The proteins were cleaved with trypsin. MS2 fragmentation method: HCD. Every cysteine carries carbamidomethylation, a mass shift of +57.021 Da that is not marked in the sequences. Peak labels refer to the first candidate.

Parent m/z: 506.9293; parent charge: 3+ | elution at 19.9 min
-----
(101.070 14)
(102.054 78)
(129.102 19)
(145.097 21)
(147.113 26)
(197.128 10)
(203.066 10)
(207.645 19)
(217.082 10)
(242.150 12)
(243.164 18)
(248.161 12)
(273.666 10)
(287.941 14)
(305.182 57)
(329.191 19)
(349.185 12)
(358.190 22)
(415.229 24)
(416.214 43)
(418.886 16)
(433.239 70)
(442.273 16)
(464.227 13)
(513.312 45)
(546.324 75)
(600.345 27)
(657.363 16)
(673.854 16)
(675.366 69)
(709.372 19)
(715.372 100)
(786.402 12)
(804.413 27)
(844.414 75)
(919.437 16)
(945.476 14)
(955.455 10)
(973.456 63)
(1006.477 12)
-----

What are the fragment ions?
b7 715.372; imm E 102.054; y5 546.324; b8 844.414; y4 433.239; y6 675.366; b9 973.456; y3 305.182; b5 513.312; y4-NH3 416.214; y7 804.413; b6 600.345; y1 147.113; y4-H2O 415.229; b7 2+ 358.190; a2 145.097; b3 329.191; y13 2+ 709.372; y1-H2O 129.102; b4 442.273; y6-H2O 657.363; y8 919.437; y12 2+ 673.854; imm Q 101.070; y2 248.161; y7-H2O 786.402; b7-H2O 2+ 349.185; y9 1006.477; internal-IQ 242.150; b9-H2O 955.455; internal-SD 203.066; y5 2+ 273.666

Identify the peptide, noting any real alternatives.
TARIASDEEIQGTK, probability 0.99